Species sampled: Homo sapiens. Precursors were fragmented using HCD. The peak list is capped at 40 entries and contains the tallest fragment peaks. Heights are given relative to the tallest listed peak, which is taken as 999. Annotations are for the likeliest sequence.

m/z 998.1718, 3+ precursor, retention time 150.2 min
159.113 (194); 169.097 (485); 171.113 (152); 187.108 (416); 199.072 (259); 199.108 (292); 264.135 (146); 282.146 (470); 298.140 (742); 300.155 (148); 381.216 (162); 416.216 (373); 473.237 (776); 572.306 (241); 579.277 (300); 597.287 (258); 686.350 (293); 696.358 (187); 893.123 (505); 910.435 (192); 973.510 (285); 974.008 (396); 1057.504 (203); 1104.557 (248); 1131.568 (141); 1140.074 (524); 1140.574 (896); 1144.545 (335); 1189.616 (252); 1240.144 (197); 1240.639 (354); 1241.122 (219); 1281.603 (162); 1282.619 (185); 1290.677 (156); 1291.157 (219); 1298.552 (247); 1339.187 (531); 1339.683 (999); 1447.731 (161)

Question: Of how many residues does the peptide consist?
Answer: 29 residues long.

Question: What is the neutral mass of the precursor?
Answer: The calculation (m/z − 1.00728) × 3 returns 2991.494 Da.

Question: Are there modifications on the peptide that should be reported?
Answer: No, none to report.

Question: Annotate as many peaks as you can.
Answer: 416.216 = y4; 473.237 = y5; 572.306 = y6; 686.350 = y7; 910.435 = y9; 1057.504 = y10; 1144.545 = y11; 1281.603 = y12; 973.510 = y19++; 1104.557 = y21++; 1140.074 = y22++; 1189.616 = y23++; 1240.144 = y24++; 1339.187 = y26++; 893.123 = y26+++; 187.108 = b2; 1131.568 = y22-NH3++; 169.097 = b2-H2O; 298.140 = b3-H2O; 597.287 = b6-H2O; 696.358 = b7-H2O; 159.113 = a2; 171.113 = int. VA; 199.108 = int. PT; 282.146 = int. PTT-H2O; 300.155 = int. PTT; 974.008 = y19++ isotope; 1140.574 = y22++ isotope; 1240.639 = y24++ isotope; 1339.683 = y26++ isotope

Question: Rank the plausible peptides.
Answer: VSEPTTVAFDVRPGGVVHSFSHNVGPGDK (0.99)